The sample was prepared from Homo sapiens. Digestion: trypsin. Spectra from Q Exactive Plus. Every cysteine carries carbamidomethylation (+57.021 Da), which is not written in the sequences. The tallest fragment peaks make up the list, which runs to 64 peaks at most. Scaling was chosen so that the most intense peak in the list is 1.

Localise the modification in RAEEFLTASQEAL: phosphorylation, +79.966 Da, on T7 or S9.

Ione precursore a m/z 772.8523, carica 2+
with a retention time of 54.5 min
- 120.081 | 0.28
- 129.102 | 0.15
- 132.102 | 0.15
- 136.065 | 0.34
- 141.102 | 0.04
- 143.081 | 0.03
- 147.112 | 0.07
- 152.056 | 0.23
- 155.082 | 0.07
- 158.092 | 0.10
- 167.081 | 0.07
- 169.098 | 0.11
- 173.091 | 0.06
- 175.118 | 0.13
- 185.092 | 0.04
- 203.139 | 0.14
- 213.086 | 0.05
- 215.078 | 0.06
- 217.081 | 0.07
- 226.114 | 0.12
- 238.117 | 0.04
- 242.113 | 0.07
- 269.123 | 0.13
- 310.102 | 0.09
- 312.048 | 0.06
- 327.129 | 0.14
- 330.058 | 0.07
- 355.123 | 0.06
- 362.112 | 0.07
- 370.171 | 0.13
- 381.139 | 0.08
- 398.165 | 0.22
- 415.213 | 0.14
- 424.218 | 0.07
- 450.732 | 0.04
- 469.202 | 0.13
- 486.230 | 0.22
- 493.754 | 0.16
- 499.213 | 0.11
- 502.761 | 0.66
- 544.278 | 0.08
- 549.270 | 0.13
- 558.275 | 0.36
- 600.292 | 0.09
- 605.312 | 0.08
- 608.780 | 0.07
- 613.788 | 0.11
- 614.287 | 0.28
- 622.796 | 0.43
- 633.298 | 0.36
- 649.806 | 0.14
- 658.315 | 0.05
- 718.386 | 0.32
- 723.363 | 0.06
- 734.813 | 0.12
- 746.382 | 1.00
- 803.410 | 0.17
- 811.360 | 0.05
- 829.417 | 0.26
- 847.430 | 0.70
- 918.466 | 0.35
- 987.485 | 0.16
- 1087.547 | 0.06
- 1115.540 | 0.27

Compatible with b(7)^2+ at 424.218, b(7) at 847.430 and b(8) at 918.466: S9. Not compatible: T7. Site: S9. Peptide: RAEEFLTAS[Phospho]QEAL.

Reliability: 99%
What each peak is:
b(6): 746.382
b(7): 847.430
b(11)-98^2+: 622.796
b(10)-98^2+: 558.275
b(5): 633.298
b(8): 918.466
a(6): 718.386
imm. F: 120.081
b(10)-98: 1115.540
b(7)-18: 829.417
b(4): 486.230
b(9)-98: 987.485
y(1): 132.102
y(2): 203.139
b(7)-18^2+: 415.213
b(4)-17: 469.202
y(6)-98: 600.292
b(7)^2+: 424.218
TA-18 internal: 155.082
TA internal: 173.091
b(12)-98^2+: 658.315
b(8)-18^2+: 450.732